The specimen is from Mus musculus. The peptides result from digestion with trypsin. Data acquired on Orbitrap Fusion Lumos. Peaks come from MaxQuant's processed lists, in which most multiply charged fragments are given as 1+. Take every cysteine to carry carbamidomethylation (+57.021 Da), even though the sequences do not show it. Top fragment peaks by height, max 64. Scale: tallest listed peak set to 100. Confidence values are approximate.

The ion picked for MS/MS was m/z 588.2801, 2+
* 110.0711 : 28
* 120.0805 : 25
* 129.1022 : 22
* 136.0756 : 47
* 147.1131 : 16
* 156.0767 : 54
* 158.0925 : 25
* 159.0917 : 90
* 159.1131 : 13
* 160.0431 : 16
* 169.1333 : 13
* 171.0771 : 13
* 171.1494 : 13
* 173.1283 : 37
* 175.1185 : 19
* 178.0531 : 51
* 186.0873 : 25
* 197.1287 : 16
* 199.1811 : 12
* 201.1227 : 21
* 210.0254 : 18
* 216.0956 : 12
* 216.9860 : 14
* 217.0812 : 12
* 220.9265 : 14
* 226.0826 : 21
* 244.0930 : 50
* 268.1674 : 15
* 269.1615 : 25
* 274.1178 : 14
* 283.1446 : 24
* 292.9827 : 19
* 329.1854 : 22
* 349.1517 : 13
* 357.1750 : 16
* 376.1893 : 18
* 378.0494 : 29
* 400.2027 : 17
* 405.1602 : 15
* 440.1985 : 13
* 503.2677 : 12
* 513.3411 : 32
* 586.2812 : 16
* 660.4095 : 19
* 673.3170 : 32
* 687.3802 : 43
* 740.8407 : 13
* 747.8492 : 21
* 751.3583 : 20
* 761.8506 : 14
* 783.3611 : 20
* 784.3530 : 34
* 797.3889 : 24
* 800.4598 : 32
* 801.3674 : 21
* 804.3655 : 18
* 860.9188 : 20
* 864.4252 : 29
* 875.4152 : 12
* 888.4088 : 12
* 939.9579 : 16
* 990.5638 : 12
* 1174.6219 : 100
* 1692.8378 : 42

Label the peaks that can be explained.
156.08 (y1 +H) | 269.16 (y2 +L) | 400.20 (y3 +M) | 586.28 (y4 +W) | 673.32 (y5 +S) | 801.37 (y6 +Q) | 783.36 (y6-H2O) | 784.35 (y6-NH3) | 244.09 (b3-H2O) | 357.18 (b4-H2O) | 329.19 (int SIQ) | 405.16 (int SWM) | 110.07 (imm H) | 159.09 (imm W)

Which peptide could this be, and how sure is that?
SSSIQSWMLH [99%]

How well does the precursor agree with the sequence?
Compared with the calculated m/z (588.2793), the error amounts to +1.3 ppm.

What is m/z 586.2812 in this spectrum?
You are looking at y4 at m/z 586.2812, which corresponds to the last 4 residues (WMLH), charge 1+.

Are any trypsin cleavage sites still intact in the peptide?
Missed cleavages: none.

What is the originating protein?
Ott protein (Ott, Q62012), residues 357 to 366 (shared; other genes: 13).